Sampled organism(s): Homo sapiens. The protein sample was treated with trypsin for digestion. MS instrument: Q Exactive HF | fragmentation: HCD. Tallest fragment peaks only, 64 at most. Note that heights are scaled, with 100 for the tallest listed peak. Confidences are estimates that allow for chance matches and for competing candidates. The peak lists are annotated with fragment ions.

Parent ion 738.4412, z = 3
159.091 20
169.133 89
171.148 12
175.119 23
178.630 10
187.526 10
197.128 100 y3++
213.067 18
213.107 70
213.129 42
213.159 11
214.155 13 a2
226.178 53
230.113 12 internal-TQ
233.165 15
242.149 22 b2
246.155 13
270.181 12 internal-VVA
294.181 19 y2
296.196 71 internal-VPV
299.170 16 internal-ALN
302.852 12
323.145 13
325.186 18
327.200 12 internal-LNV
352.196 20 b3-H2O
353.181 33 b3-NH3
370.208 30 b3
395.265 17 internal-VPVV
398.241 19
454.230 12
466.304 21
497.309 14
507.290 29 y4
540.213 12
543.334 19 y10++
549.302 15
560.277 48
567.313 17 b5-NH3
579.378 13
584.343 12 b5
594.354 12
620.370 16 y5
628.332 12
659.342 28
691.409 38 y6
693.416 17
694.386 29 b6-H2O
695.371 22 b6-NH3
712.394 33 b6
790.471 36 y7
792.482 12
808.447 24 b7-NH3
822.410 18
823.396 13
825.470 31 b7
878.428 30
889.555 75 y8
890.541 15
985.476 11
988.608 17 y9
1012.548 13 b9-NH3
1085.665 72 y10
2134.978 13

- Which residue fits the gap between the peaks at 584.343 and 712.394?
  The observed gap, 128.051, agrees with the residue mass of glutamine (Q), 128.059.

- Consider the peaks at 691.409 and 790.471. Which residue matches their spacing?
  A residue mass of 99.068, that of valine (V), matches the observed gap of 99.062.

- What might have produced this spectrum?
  QIQITQLFGVPVVVALNVFK
How sure: 99%
Runners-up: n/a